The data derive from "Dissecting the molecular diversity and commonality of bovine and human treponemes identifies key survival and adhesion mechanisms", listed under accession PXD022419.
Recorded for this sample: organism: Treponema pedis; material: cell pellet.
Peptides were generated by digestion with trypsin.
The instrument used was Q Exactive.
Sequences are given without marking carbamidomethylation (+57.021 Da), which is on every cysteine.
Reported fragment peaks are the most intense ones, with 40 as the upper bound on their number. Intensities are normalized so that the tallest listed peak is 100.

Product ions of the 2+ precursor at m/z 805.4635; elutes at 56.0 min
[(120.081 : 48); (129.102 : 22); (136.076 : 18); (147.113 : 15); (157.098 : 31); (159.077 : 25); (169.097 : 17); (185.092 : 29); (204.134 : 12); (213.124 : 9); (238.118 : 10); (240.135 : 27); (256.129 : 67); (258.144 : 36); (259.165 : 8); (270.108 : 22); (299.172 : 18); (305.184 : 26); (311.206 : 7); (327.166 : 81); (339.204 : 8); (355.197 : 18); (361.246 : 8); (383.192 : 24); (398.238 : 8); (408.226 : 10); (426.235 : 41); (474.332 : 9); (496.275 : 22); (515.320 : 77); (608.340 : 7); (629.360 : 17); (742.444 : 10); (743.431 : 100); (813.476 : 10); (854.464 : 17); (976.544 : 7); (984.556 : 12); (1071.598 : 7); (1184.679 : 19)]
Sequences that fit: {"SPAAVLSLQPGDIITK": 0.99}
Chemical formula: C72H124N18O23
Precursor error: +2.3 ppm
Share of listed intensity explained: 65%
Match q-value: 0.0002
Protein: Trypsin domain/PDZ (TPE_2201, S5ZWC2)
Neutral mass: 1608.912 Da
Stretches of unproven order: S1-P2, S7-Q9, P10-D12, I14-T15
Peak annotations:
743.431,y7
327.166,b4
256.129,b3
426.235,b5
157.098,a2
185.092,b2
240.135,int. PAA
383.192,int. PGDI
496.275,int. PGDII
129.102,y1-H2O
270.108,int. PGD
1184.679,y11
299.172,a4
169.097,int. PA
854.464,y8-NH3
147.113,y1
238.118,b3-H2O
408.226,b5-H2O
474.332,y4
361.246,y3
398.238,a5
339.204,int. LQP
608.340,b7-H2O
1071.598,y10
Another precursor seems to contribute: TGVFTGAYAINPLTGK (2+), giving b2 159.077, y2 204.134, b3 258.144, y3 305.184, y5 515.320, y6 629.360, y7 742.444, y9 976.544